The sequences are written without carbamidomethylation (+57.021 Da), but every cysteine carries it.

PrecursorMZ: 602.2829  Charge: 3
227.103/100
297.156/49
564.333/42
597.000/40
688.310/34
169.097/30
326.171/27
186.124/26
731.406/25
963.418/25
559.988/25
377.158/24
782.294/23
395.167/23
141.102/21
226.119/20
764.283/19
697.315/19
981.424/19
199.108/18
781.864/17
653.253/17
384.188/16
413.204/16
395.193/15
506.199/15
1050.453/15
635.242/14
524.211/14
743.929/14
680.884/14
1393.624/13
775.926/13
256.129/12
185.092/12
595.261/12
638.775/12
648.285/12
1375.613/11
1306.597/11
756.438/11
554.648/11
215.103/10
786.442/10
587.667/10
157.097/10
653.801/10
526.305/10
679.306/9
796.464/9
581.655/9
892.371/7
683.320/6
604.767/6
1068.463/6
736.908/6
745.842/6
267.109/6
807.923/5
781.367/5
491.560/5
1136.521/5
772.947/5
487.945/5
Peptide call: EQHEEEKAPEVSPAQP - 0.99
Molecular formula: C76H117N21O30 | Share of listed intensity explained: 62% | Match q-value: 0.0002 | Source protein: Protein PRRC2C (Prrc2c, Q3TLH4) | Protein positions: 91-106 | Residues whose order the peaks leave open: E1-H3, K7-A8, P9-V11, Q15-P16
Annotated peaks: 395.167 -> b_3 +EQH | 524.211 -> b_4 +E | 653.253 -> b_5 +E | 782.294 -> b_6 +E | 981.424 -> b_8 +KA | 1306.597 -> b_11 +PEV | 653.801 -> b_11^2+ | 1393.624 -> b_12 +S | 697.315 -> b_12^2+ | 745.842 -> b_13^2+ +P | 781.367 -> b_14^2+ +A | 226.119 -> y_2-H2O | 227.103 -> y_2-NH3 | 297.156 -> y_3-H2O | 395.193 -> y_4-NH3 | 377.158 -> b_3-H2O | 506.199 -> b_4-H2O | 635.242 -> b_5-H2O | 764.283 -> b_6-H2O | 892.371 -> b_7-H2O | 963.418 -> b_8-H2O | 595.261 -> b_10-H2O^2+ | 1375.613 -> b_12-H2O | 688.310 -> b_12-H2O^2+ | 141.102 -> int. AP-CO | 157.097 -> int. SP-CO | 169.097 -> int. AP | 185.092 -> int. SP | 256.129 -> int. SPA | 267.109 -> int. HE | 326.171 -> int. PEV | 384.188 -> int. SPAQ | 413.204 -> int. PEVS

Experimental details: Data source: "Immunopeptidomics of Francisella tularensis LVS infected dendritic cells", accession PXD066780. No protease was added before measurement. Measurements were performed with Q Exactive as the instrument.